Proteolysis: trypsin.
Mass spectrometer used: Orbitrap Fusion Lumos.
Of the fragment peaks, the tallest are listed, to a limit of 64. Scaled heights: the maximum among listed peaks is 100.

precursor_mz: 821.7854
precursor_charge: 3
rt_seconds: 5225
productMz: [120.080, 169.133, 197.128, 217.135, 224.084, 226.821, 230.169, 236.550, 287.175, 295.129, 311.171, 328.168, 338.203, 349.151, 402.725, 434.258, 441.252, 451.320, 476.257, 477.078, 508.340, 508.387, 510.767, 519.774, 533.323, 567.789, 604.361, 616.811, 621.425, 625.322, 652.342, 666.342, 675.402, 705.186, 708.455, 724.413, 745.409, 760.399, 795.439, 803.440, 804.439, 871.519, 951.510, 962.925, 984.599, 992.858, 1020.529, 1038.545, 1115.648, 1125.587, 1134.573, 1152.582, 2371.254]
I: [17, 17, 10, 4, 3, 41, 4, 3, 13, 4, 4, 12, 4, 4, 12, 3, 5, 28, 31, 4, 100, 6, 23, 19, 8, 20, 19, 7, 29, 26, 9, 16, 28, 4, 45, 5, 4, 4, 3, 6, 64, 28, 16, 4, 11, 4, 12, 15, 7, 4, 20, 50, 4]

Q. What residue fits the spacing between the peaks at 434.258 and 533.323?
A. Difference 99.065, in line with valine (V) (residue mass 99.068).

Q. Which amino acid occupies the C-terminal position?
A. Lysine, i.e. K.

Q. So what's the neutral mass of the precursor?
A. Applying (m/z − 1.00728) × 3 yields 2462.334 Da.

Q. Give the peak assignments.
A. [(451.320, "y1 +K[+304.2071]"), (508.340, "y2 +G"), (621.425, "y3 +I"), (708.455, "y4 +S"), (871.519, "y5 +Y"), (984.599, "y6 +L"), (1115.648, "y7 +M"), (434.258, "b1 +[+304.2071]-E"), (533.323, "b2 +V"), (604.361, "b3 +A"), (675.402, "b4 +A"), (804.439, "b5 +E"), (951.510, "b6 +F"), (1038.545, "b7 +S"), (1152.582, "b8 +N"), (1020.529, "b7-18"), (1134.573, "b8-18"), (169.133, "internal-PV-28"), (197.128, "internal-PV"), (311.171, "internal-NPV"), (328.168, "internal-PVM"), (349.151, "internal-FSN"), (441.252, "internal-PVML"), (120.080, "immonium F")]

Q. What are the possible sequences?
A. [+304.2071]-EVAAEFSNPVMLYSIGK[+304.2071]
Certainty: very strong

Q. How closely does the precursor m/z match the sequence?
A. Referenced to the computed m/z of 821.7865, the error is -1.3 ppm.

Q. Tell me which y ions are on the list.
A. y1, y2, y3, y4, y5, y6 and y7.

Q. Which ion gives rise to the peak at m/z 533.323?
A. The signal at m/z 533.323 is annotated b2: the first 2 residues (EV), charge 1+.